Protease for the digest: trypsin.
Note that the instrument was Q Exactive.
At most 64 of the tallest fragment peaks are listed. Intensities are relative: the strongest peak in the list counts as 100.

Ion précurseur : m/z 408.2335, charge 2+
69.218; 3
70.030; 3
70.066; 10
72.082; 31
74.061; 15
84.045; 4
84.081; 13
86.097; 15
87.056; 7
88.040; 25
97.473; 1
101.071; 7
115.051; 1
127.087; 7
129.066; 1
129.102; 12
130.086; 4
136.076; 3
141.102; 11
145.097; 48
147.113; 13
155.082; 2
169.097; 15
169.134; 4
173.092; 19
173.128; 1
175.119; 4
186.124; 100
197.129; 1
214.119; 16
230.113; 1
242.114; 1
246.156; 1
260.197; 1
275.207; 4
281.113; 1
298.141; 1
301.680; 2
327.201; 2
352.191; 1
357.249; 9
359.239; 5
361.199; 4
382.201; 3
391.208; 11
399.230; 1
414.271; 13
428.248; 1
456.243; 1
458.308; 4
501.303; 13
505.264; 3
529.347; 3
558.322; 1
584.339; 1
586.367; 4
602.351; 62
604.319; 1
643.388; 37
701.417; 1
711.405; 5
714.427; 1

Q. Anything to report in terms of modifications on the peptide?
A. Modifications to report: none.

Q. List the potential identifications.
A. NVTSGPLK - 99%

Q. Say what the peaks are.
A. 147.113 y1, 260.197 y2, 357.249 y3, 414.271 y4, 501.303 y5, 602.351 y6, 301.680 y6(2+), 701.417 y7, 214.119 b2, 129.102 y1-H2O, 130.086 y1-NH3, 584.339 y6-H2O, 298.141 b3-NH3, 87.056 a1, 186.124 a2, 399.230 precursor-H2O(2+), 127.087 int GP-CO, 155.082 int GP, 242.114 int SGP, 70.066 immonium P, 72.082 immonium V, 74.061 immonium T, 84.081 immonium K-NH3, 86.097 immonium L/I
Probably mixed in: TAGGAVLAR [z=2] - 173.092 b2, 175.119 y1, 230.113 b3, 246.156 y2, 359.239 y3, 458.308 y4, 529.347 y5, 586.367 y6, 643.388 y7, 714.427 y8